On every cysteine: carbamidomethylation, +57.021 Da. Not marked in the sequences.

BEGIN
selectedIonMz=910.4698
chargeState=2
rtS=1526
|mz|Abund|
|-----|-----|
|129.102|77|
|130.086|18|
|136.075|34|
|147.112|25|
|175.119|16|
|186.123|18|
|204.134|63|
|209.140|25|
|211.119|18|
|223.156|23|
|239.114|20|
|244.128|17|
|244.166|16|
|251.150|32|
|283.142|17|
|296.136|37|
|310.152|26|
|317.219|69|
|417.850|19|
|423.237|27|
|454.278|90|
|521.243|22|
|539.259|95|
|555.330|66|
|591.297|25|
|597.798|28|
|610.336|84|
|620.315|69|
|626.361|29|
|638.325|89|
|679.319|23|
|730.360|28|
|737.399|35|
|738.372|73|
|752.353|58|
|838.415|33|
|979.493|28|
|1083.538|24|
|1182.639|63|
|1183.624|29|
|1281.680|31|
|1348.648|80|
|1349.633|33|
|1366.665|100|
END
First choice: KDGTHVVENVDATHIGK
Estimated probability: 99%
Formula: C77H126N24O27 | Monoisotopic mass: 1818.9224 Da | Error: +1.4 ppm | Share of listed intensity explained: 77% | Protein's organism: Homo sapiens | Precursor neutral mass: 1818.925 Da
Marked peaks:
| m/z | ion |
|---|---|
| 129.102 | y1-H2O |
| 130.086 | y1-NH3 |
| 147.112 | y1 |
| 186.123 | y2-H2O |
| 204.134 | y2 |
| 211.119 | int TH-CO |
| 223.156 | int HI-CO |
| 239.114 | int TH |
| 244.128 | b2 |
| 251.150 | int HI |
| 283.142 | b3-H2O |
| 296.136 | int GTH |
| 310.152 | int ATH |
| 317.219 | y3 |
| 423.237 | int ATHI |
| 454.278 | y4 |
| 521.243 | b5-H2O |
| 539.259 | b5 |
| 555.330 | y5 |
| 597.798 | b11 2+ |
| 610.336 | a6 |
| 620.315 | b6-H2O |
| 626.361 | y6 |
| 638.325 | b6 |
| 737.399 | b7 |
| 752.353 | b14 2+ |
| 1083.538 | y10 |
| 1281.680 | y12 |
| 1348.648 | b13-H2O |
| 1349.633 | b13-NH3 |
| 1366.665 | b13 |

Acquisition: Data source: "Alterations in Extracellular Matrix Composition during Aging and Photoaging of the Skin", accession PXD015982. Sample source (organism): Homo sapiens. Recorded for this sample: material: skin, forearm (sun-exposed); extract: cellular fraction (NaCl/CHAPS). The enzyme used for digestion was trypsin. What were the spectra measured on? LTQ Orbitrap Velos.